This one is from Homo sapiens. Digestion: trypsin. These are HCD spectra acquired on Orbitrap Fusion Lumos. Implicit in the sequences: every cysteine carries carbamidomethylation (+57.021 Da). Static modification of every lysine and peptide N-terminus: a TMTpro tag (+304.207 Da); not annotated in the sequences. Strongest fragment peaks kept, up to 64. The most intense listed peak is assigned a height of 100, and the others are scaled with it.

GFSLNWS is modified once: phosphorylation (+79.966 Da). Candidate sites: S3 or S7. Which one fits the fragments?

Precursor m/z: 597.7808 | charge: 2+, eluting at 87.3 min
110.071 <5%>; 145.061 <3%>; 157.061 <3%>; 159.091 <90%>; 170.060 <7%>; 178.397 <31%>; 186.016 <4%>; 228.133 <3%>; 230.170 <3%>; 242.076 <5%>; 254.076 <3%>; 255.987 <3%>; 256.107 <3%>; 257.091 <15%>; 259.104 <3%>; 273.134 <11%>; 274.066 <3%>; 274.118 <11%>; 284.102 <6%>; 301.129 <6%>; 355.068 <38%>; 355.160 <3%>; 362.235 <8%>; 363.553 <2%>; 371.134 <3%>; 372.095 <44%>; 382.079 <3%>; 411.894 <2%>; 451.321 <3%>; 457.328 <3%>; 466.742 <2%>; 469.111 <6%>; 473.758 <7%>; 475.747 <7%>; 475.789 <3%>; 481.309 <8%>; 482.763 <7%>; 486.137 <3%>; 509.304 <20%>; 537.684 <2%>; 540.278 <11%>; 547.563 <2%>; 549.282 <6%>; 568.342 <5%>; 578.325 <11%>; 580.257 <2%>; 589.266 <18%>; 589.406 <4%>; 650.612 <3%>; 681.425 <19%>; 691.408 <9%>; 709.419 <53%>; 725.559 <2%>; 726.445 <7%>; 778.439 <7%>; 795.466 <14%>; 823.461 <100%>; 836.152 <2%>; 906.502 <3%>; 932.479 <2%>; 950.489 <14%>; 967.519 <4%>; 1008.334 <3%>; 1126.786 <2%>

The position is S7, as in GFSLNWS[Phospho]. y2 at 372.095, b4 at 709.419 and b5 at 823.461: consistent with S7, not with S3.

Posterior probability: 0.99
Marked peaks:
823.461  b5
159.091  imm. W
709.419  b4
372.095  y2
509.304  b2
681.425  a4
589.266  parent-NH3^2
795.466  a5
274.118  y2-H3PO4
578.325  b3-H2O
273.134  int. NW-CO
691.408  b4-H2O
362.235  b1
481.309  a2
469.111  y3-NH3
301.129  int. NW
568.342  a3
186.016  y1
486.137  y3
228.133  int. LN